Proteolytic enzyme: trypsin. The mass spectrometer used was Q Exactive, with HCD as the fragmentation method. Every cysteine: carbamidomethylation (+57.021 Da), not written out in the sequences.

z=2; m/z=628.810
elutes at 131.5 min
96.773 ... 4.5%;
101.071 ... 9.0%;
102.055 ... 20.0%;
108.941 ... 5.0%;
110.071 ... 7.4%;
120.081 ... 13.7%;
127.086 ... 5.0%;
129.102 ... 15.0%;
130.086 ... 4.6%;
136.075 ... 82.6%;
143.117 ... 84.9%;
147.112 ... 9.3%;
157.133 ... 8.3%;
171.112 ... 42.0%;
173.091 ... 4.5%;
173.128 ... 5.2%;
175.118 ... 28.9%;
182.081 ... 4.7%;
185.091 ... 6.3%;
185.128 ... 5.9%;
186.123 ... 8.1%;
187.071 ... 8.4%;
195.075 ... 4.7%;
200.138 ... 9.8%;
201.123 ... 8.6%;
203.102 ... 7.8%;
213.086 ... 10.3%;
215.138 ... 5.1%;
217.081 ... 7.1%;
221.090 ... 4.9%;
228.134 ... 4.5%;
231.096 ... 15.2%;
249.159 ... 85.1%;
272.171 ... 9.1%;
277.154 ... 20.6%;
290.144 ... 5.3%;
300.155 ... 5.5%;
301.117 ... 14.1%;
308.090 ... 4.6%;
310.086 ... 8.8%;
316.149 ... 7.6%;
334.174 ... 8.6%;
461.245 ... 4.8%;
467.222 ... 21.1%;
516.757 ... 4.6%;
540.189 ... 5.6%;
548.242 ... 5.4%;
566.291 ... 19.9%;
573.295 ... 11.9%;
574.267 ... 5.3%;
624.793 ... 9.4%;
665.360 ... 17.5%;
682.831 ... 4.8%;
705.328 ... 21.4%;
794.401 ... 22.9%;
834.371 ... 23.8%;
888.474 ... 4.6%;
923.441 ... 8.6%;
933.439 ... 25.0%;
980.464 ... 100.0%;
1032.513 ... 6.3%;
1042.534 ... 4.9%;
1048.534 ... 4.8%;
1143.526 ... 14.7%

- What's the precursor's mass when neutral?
  Taking the proton mass 1.00728 off the m/z and then multiplying by 2 gives 1255.605 Da.

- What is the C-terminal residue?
  R, that is, arginine.

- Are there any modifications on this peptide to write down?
  No.

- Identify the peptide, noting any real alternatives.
  1. LYGEEVVYER (99%)

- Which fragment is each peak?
  102.055: E immonium, 136.075: Y immonium, 175.118: y(1), 187.071: internal GE, 221.090: internal YG, 249.159: a(2), 277.154: b(2), 334.174: b(3), 467.222: y(3), 566.291: y(4), 665.360: y(5), 794.401: y(6), 923.441: y(7), 980.464: y(8), 1143.526: y(9)

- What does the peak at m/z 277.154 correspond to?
  m/z 277.154 is assigned as b(2), that is, the first 2 residues (LY), charge 1+.

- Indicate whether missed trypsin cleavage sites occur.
  Missed sites: 0.

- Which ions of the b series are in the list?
  b2 and b3.